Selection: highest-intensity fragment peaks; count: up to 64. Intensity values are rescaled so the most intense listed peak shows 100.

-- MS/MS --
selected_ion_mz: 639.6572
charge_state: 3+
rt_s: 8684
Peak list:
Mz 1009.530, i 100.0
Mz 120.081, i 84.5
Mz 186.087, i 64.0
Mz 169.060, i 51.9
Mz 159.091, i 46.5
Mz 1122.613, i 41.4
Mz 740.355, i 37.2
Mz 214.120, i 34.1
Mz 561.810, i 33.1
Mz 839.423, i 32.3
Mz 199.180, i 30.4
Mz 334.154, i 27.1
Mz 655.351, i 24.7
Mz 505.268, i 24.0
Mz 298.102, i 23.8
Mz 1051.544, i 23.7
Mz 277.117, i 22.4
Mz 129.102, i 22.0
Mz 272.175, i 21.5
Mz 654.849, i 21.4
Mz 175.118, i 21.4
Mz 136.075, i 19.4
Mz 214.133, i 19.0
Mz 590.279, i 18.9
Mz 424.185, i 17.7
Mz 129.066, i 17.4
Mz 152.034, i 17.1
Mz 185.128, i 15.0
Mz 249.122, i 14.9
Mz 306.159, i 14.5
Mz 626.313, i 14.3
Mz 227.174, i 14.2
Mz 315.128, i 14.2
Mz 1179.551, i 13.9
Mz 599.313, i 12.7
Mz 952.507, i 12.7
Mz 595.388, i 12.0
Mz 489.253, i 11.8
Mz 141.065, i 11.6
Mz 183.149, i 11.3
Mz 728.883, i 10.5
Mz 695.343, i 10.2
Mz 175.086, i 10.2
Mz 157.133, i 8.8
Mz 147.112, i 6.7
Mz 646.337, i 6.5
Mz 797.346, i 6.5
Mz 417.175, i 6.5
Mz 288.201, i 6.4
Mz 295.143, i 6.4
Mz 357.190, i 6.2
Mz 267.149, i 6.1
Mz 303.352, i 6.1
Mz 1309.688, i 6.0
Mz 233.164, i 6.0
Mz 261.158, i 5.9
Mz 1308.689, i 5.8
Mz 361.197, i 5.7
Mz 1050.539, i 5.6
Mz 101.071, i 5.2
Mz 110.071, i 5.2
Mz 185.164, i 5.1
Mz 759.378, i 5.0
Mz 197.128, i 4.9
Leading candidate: GQEFFWIGLVNHQWR
Reliability: 99%
Modified residues: none | Precursor error: +0.8 ppm | Share of listed intensity explained: 69% | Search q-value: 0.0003 | Neutral mass: 1915.950 Da | Residues the ladder does not order: G1-Q2
Peak annotations: 1009.530 is y8 | 120.081 is F immonium | 186.087 is b2 | 169.060 is b2-NH3 | 159.091 is W immonium | 1122.613 is y9 | 740.355 is y5 | 214.120 is internal VN | 561.810 is y9(2+) | 839.423 is y6 | 334.154 is internal FW | 655.351 is y10(2+)+i | 505.268 is y8(2+) | 298.102 is b3-NH3 | 277.117 is internal EF | 654.849 is y10(2+) | 175.118 is y1 | 424.185 is internal EFF | 249.122 is internal EF-CO | 306.159 is internal FW-CO | 626.313 is y4 | 315.128 is b3 | 952.507 is y7 | 489.253 is y3 | 646.337 is y10-NH3(2+) | 295.143 is internal FF | 357.190 is internal WIG | 267.149 is internal FF-CO | 1309.688 is y10+i | 1308.689 is y10 | 361.197 is y2 | 101.071 is Q immonium | 110.071 is H immonium

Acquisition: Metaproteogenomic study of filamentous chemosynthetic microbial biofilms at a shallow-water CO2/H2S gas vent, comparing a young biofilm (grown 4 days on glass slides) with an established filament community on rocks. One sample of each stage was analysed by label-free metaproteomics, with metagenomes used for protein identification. Conditions of this sample: organism: microbial mat metagenome (Epsilon- and Gammaproteobacteria); material: filamentous microbial biofilm; setting: shallow-water marine gas vent, about 3 m depth; extract: total protein, Laemmli buffer and urea, in-gel trypsin digest; method: label-free nanoLC-MS/MS, C18, Q Exactive HF, data-dependent acquisition. Proteolytic enzyme: trypsin.